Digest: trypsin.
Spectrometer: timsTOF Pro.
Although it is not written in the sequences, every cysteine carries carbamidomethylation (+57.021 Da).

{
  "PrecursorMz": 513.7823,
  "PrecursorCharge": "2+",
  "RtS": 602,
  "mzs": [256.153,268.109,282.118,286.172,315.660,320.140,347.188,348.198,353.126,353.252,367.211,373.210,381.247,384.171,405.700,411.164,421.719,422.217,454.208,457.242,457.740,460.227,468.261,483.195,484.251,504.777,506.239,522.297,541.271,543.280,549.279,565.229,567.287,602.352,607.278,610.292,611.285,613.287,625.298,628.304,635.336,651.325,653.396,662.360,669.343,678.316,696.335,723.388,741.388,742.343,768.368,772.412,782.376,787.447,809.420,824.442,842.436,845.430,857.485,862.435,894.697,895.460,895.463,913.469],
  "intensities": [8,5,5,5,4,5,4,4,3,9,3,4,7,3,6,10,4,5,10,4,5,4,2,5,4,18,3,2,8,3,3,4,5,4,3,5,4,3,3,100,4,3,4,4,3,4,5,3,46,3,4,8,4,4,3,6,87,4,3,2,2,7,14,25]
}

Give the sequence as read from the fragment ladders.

Since the precursor at m/z 513.7823 has charge 2+, its neutral mass is 1025.550 Da.

y series read C-terminus first; origin at water plus a proton (19.018):
y 347.188: +328.170 = an unresolved gap
y 484.251: +137.063 = H
y 541.271: +57.020 = G
y 628.304: +87.033 = S
y 741.388: +113.084 = L/I
y 842.436: +101.048 = T
y 913.469: +71.033 = A
End of the y ladder to MH+: 113.09 = L/I

b ions: N-terminus first, starting mass one proton (1.007):
b 286.172: +285.165 = possibly V + W (order not shown)
b 809.420: +523.248 = an unresolved gap
Mass difference, last b ion to MH+ minus H2O: 199.13 = possibly A + K (order not shown)

Between the cleavages of b 809.420 and y 347.188, by the precursor mass: 129.04 = E

From these steps alone: LATLSGHE[gap 199.13]. L stands for leucine or isoleucine, which have the same mass.

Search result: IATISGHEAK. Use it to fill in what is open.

199.13 Da is AK, whose residues add up to 199.132.
The peptide's calculated mass is 1025.551 Da.

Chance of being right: 99%
Fragment ions:
282.118  internal SGH
286.172  b_3
347.188  y_3
373.210  internal ATIS
381.247  b_4-H2O
411.164  internal SGHE
421.719  y_8²⁺
457.242  y_9²⁺
484.251  y_4
504.777  prec-H2O²⁺
541.271  y_5
610.292  y_6-H2O
611.285  y_6-NH3
628.304  y_6
662.360  b_7-H2O
723.388  y_7-H2O
741.388  y_7
809.420  b_8
824.442  y_8-H2O
842.436  y_8
862.435  b_9-H2O
895.463  y_9-H2O
913.469  y_9